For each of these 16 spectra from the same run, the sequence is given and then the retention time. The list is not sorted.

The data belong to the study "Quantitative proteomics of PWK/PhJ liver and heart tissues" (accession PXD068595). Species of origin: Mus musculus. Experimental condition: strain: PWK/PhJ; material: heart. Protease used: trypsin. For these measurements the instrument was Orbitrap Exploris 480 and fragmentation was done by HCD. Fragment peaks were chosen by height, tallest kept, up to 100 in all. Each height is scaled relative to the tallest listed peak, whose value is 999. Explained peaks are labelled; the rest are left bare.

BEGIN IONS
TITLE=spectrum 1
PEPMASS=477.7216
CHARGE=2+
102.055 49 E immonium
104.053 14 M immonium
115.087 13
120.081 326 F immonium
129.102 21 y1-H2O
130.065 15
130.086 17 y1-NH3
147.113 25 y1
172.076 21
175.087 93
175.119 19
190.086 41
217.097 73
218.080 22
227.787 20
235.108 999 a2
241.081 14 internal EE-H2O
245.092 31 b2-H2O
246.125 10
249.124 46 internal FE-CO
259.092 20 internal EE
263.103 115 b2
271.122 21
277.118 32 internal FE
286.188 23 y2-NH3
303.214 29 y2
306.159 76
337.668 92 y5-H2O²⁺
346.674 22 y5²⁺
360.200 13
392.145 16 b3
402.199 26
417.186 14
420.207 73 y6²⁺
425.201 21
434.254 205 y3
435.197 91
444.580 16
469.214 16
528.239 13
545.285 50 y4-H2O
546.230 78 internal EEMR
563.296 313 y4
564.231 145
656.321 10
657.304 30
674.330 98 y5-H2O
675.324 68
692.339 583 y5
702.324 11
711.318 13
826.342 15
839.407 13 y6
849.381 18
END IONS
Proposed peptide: DFEEMRK
Conf.: 0.99
Retention time: 29.6 min

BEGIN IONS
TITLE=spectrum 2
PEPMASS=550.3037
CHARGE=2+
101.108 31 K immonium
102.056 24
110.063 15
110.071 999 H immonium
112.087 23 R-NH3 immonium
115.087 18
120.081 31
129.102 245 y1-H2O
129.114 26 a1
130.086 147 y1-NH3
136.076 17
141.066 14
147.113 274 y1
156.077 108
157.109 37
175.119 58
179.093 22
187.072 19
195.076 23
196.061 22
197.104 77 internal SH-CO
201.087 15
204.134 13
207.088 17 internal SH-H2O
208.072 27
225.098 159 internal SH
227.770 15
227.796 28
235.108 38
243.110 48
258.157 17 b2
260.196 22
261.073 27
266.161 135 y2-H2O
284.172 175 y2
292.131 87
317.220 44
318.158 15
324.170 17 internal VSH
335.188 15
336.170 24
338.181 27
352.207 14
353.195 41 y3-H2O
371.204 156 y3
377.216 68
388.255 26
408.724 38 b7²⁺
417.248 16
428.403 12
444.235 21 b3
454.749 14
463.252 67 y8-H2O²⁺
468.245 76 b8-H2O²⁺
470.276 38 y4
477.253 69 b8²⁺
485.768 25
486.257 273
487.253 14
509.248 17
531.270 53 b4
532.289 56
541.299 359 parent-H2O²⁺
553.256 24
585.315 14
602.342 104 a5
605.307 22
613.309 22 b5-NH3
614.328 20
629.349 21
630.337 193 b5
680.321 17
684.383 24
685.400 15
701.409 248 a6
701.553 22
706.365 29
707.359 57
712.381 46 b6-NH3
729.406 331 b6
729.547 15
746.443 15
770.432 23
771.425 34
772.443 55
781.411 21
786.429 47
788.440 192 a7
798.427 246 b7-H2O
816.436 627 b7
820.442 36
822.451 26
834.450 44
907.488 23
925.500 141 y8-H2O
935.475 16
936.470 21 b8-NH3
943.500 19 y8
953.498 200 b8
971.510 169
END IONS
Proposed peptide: RTWSVVSHK
Conf.: 0.99
Retention time: 27.2 min

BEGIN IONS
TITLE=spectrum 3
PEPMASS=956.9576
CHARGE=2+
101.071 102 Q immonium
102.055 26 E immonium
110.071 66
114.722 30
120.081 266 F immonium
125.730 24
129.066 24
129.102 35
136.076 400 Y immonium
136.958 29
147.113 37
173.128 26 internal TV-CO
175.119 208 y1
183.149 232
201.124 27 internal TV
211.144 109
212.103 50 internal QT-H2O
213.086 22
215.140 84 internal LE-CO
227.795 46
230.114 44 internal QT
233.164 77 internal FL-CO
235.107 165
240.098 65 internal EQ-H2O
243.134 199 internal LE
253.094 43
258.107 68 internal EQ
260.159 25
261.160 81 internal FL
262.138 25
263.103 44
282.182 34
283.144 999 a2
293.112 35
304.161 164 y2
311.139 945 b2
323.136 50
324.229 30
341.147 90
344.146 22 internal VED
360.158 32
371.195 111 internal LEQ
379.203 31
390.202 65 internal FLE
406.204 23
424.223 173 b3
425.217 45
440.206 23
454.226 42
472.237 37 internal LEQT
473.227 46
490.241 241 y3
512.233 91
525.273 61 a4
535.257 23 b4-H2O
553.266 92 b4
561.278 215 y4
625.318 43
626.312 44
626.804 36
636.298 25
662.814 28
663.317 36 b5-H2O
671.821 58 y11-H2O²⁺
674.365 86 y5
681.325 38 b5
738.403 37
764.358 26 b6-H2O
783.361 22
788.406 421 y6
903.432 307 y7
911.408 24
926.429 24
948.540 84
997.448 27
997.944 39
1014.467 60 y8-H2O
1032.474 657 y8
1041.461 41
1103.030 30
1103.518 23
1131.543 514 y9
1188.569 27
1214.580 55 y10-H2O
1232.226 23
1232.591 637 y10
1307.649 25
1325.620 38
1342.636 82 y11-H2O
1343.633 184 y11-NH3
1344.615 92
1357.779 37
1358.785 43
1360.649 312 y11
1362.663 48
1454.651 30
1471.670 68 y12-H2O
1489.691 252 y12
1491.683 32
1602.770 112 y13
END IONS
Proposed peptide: YFLEQTVEDNLAWER
Conf.: 0.99
Retention time: 60.5 min

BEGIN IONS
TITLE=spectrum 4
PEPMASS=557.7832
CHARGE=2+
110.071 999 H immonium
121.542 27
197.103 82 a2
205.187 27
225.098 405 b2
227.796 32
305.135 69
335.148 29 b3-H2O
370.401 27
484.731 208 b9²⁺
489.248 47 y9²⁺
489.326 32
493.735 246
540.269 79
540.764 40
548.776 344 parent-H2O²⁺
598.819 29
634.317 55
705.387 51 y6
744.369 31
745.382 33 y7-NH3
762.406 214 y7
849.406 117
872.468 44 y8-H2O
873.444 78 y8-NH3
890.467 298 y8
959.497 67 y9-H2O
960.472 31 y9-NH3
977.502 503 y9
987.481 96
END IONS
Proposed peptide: HSQGSEVSRK
Conf.: 0.99
Retention time: 15.9 min

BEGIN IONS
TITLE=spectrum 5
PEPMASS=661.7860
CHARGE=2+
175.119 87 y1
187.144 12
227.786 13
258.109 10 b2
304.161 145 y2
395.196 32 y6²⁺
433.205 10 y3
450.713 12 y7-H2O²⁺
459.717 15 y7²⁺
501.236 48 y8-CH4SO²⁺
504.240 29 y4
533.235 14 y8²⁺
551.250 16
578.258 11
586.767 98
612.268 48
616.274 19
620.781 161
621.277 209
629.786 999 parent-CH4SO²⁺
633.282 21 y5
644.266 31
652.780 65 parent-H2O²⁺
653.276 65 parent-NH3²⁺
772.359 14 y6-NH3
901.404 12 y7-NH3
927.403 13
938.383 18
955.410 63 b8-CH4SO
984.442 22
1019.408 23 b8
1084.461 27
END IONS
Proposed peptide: QEM[Oxidation]EREAEER
Conf.: 0.99
Retention time: 18.5 min

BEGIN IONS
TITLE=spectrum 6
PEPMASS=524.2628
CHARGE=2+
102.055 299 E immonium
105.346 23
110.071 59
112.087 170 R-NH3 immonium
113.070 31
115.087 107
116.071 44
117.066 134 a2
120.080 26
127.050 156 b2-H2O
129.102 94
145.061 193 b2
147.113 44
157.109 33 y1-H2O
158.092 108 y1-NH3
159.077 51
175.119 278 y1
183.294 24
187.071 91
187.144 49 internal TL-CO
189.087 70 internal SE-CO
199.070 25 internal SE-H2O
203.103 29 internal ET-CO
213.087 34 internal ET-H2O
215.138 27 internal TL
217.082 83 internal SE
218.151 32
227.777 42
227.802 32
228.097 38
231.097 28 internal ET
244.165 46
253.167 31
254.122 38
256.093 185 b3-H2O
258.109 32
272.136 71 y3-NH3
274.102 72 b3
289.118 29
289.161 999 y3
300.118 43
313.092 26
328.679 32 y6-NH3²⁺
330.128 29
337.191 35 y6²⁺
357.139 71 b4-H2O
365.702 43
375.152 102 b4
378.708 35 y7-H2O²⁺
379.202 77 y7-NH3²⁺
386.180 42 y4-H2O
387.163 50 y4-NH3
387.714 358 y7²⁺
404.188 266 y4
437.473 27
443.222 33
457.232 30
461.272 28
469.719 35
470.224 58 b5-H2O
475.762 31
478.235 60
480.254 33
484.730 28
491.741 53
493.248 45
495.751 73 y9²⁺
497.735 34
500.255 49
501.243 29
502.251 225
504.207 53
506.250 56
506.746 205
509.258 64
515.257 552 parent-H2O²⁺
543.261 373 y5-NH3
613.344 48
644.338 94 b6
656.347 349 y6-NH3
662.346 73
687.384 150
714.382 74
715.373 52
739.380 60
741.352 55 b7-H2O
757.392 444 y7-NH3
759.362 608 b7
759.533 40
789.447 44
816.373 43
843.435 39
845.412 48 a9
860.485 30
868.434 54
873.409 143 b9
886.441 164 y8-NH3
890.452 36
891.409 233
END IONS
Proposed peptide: GSETLRDGGR
Conf.: 0.99
Retention time: 20.8 min

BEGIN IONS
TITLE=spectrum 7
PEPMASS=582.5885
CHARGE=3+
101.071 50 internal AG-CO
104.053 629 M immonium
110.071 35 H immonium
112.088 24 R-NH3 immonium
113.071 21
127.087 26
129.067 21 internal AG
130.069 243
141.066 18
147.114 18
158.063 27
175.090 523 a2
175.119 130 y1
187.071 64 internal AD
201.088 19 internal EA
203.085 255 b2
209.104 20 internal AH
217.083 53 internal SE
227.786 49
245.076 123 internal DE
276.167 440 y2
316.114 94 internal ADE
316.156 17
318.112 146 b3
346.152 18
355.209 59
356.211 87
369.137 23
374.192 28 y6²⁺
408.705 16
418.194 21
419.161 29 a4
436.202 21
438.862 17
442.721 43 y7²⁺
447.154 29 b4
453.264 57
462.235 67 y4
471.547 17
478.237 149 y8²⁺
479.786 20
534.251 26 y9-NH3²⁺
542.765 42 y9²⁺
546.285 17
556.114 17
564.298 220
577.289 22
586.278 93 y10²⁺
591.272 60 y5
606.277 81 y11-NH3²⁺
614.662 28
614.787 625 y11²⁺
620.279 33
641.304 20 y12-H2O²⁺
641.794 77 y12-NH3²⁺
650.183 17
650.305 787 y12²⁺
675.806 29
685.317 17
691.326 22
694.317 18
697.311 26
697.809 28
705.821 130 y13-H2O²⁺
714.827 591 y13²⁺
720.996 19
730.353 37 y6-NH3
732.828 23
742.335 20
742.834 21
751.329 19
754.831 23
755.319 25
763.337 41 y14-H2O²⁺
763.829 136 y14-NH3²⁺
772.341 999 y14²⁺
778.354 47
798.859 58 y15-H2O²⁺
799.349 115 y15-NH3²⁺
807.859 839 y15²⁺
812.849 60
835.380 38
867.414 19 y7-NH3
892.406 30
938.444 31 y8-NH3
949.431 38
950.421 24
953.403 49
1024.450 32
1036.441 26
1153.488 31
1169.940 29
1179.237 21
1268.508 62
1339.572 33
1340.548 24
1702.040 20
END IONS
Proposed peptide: MADEAGSEAHREGETR
Conf.: 0.99
Retention time: 21.8 min

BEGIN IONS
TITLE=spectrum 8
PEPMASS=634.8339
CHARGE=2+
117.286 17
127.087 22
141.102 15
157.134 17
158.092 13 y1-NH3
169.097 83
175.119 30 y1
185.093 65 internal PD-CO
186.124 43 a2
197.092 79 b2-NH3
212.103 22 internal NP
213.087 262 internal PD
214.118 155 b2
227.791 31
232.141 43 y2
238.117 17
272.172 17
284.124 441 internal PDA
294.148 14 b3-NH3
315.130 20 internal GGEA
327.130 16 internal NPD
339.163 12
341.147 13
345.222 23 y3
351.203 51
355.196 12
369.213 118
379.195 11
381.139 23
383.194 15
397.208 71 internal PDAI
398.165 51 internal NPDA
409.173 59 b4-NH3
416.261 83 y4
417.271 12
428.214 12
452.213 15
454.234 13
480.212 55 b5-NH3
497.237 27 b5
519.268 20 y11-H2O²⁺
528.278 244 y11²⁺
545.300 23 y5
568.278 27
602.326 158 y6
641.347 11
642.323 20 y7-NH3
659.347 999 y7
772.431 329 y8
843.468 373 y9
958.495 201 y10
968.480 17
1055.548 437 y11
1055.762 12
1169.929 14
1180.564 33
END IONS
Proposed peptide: VNPDAIGGEALGR
Conf.: 0.99
Retention time: 43.2 min

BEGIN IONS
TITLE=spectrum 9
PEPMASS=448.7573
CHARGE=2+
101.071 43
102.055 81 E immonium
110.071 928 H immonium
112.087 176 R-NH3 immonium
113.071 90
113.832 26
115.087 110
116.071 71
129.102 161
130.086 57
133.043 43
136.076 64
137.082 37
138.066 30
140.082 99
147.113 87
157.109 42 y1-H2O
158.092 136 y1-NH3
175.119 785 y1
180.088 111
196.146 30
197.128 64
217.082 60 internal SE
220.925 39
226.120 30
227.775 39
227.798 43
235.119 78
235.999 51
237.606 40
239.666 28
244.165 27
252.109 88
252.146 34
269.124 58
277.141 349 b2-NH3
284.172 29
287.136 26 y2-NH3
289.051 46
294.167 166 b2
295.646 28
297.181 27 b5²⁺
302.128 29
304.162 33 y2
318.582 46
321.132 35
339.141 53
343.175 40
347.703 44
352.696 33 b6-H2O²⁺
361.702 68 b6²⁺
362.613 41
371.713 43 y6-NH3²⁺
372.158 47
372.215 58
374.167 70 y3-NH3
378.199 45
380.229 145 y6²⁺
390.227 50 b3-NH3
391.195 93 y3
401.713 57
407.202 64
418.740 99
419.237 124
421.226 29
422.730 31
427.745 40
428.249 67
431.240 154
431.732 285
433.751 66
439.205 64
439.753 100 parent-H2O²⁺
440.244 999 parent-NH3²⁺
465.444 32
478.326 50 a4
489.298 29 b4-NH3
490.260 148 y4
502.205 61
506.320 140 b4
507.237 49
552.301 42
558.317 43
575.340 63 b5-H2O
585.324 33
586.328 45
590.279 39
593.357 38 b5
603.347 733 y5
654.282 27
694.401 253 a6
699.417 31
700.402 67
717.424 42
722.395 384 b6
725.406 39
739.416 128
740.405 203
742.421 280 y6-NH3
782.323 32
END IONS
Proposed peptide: HRLVSER
Conf.: 0.99
Retention time: 19.5 min

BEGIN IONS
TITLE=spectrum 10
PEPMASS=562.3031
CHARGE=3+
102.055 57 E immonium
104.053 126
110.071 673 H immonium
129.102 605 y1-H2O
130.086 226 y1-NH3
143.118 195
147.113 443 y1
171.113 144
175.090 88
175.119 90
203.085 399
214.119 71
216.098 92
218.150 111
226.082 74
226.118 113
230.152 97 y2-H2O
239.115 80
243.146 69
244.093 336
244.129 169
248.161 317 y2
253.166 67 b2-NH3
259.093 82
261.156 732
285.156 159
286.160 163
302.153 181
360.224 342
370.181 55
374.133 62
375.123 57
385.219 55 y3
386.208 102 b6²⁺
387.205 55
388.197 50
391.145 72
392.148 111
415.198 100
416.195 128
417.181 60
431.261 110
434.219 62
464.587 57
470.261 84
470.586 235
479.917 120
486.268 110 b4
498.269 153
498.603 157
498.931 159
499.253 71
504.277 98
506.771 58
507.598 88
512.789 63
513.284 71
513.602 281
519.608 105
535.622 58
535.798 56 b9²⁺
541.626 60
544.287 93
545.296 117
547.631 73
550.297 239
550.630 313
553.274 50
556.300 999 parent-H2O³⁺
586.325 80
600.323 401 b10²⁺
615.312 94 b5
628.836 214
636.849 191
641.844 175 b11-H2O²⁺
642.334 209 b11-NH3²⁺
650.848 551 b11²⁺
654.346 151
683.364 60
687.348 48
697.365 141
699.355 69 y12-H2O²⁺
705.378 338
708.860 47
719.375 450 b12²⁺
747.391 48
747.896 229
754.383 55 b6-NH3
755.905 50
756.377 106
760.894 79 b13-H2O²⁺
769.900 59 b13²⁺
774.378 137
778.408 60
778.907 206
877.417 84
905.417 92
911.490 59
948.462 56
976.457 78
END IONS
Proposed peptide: LRESERVTVETHTK
Conf.: 0.99
Retention time: 24.8 min

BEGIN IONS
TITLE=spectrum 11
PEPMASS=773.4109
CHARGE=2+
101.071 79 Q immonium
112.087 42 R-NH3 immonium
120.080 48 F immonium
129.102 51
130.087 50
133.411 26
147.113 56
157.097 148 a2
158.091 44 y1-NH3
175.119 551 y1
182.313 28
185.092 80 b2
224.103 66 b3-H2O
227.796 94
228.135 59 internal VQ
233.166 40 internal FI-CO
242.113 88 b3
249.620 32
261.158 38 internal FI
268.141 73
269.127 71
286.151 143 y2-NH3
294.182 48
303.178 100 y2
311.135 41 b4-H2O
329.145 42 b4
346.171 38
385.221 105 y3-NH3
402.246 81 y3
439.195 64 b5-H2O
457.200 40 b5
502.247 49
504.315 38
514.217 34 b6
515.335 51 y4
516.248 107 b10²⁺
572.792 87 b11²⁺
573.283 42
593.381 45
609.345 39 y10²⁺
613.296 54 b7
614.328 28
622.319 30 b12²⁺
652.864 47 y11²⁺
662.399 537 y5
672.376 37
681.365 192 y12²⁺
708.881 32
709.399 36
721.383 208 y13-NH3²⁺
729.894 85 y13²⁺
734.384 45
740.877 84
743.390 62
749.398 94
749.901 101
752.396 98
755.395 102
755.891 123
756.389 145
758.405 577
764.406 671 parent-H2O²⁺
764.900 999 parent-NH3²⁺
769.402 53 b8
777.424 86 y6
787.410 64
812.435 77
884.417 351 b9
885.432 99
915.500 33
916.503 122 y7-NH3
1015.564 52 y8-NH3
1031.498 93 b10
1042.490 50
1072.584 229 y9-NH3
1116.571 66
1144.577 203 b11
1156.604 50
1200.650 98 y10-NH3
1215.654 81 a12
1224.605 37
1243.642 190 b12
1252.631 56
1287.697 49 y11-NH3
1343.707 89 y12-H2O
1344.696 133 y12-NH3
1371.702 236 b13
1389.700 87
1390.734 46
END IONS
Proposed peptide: SPGSQGVRDFIVQR
Conf.: 0.99
Retention time: 41.6 min

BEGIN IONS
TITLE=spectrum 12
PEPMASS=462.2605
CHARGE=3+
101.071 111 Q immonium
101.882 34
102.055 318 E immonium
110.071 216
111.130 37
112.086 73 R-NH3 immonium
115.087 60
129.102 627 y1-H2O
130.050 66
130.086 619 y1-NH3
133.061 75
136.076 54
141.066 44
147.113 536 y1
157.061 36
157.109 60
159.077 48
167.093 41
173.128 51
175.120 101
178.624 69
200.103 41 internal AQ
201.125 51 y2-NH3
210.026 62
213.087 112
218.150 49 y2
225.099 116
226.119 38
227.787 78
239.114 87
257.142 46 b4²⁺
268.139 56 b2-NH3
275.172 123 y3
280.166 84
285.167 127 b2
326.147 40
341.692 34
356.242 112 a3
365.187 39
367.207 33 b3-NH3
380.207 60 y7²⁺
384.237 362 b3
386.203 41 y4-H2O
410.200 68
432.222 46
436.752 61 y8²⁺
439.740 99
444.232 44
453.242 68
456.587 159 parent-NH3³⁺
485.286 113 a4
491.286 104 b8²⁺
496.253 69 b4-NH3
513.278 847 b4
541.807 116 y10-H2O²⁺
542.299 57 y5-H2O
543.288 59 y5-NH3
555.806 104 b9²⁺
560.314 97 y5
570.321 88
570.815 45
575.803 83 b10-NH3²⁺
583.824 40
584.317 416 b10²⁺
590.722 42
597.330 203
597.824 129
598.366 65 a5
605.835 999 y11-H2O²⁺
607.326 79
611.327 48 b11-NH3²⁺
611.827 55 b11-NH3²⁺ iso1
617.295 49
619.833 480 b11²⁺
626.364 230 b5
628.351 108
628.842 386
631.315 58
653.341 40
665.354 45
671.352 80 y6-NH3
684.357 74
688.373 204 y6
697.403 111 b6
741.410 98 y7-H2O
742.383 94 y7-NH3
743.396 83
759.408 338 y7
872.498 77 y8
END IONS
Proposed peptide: RQVEIAQREGAK
Conf.: 0.99
Retention time: 22.9 min

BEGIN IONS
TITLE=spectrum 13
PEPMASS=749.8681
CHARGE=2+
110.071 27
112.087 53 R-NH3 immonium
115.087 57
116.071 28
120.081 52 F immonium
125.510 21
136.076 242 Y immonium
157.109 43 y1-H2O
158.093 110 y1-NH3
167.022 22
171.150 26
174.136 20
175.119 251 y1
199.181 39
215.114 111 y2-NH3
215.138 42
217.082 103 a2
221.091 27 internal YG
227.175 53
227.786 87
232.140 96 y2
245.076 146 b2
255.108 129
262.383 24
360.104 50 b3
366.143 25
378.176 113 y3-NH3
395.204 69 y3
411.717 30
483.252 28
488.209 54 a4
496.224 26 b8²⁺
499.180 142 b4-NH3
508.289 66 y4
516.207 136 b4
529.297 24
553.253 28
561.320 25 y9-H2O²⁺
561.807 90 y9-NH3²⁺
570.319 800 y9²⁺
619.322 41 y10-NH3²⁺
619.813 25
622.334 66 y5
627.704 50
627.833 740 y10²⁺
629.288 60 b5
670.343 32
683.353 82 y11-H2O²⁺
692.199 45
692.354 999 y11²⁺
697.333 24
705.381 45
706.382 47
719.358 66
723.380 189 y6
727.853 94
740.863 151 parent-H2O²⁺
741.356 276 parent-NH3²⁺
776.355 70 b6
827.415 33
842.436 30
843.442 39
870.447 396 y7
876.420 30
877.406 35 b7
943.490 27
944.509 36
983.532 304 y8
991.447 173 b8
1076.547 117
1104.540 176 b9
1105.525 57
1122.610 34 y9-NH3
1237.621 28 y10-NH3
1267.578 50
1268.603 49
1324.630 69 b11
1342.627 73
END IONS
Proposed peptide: DEDRIFTNLYGR
Conf.: 0.99
Retention time: 49.7 min

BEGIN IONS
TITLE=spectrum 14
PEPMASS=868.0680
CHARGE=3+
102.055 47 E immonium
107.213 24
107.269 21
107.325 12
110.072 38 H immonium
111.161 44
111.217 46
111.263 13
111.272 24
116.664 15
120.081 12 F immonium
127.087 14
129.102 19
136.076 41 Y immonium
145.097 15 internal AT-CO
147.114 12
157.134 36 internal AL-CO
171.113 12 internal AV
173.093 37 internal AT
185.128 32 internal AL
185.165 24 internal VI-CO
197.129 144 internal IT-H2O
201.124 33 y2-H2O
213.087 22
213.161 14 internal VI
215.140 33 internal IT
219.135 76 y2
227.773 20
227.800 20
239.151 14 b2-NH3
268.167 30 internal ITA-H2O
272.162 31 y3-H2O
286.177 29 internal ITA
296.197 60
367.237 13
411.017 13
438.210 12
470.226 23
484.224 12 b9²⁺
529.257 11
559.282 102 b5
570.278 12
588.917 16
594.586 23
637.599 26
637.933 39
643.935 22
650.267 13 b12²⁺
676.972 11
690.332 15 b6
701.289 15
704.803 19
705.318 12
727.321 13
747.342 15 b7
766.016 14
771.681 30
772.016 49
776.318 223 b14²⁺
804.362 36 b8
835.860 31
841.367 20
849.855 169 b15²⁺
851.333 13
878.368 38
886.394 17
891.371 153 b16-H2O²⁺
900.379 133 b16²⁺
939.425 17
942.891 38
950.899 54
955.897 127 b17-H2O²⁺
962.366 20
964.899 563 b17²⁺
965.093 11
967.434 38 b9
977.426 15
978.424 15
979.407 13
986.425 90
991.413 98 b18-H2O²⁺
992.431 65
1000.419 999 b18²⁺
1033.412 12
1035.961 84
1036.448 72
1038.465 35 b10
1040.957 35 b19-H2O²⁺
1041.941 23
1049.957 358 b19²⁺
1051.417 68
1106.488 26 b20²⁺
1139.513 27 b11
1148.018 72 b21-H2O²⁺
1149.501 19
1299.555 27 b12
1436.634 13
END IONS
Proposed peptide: VRTSDMGGYATC[Carbamidomethyl]HDFTEAVITALS
Conf.: 0.99
Retention time: 61.1 min

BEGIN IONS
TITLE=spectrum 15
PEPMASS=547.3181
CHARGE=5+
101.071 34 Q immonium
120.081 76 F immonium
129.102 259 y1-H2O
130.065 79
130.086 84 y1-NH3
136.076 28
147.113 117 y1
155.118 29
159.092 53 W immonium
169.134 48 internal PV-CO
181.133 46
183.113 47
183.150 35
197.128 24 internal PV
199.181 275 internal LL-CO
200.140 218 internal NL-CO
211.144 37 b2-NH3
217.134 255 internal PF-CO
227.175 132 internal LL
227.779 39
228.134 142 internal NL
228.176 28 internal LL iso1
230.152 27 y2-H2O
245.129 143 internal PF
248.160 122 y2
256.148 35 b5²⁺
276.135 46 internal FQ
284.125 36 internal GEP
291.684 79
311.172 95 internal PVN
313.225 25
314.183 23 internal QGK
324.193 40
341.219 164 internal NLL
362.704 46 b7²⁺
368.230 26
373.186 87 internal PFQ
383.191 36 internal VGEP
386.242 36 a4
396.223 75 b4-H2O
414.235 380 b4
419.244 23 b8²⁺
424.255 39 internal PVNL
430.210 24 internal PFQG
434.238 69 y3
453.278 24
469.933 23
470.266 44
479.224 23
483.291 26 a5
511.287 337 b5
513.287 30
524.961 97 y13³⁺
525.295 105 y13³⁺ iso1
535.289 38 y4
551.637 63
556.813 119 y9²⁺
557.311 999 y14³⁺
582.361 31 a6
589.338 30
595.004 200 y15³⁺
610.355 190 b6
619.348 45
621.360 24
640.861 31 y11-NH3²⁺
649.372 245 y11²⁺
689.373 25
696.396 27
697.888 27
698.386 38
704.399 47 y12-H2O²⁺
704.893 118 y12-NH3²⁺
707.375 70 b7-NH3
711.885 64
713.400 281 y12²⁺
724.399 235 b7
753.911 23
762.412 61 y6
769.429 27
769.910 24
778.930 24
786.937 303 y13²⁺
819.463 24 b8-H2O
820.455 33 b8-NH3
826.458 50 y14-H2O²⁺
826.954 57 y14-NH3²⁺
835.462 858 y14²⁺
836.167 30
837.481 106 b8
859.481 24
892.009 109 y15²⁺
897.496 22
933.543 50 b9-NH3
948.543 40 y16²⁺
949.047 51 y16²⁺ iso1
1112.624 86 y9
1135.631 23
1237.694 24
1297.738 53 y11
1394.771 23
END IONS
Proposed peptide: KVGEPVNLLIPFQGKPRPQVTWTK
Conf.: 0.99
Retention time: 53.5 min

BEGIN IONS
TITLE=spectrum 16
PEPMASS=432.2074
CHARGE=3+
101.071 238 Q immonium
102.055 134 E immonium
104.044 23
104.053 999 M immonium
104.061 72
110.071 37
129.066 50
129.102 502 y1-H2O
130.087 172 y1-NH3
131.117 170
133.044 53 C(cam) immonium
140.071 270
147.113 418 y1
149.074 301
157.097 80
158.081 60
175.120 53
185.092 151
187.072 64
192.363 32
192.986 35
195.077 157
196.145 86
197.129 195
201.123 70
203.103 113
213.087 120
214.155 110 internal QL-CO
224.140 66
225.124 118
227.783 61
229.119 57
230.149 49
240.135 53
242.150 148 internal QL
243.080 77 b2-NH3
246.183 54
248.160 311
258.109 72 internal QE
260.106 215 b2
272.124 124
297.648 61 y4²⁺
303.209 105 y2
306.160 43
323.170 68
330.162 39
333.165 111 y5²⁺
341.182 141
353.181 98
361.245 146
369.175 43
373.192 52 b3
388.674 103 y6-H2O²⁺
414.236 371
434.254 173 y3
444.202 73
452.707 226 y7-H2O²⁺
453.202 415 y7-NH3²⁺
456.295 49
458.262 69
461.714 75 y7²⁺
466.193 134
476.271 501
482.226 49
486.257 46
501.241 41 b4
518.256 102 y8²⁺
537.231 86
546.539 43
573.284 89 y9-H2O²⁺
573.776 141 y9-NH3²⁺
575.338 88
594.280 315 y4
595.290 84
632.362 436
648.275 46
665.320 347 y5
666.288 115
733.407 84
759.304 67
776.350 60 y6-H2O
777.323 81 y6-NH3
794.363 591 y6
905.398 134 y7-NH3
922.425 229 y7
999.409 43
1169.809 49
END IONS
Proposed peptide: MQLQEAC[Carbamidomethyl]MRK
Conf.: 0.99
Retention time: 32.3 min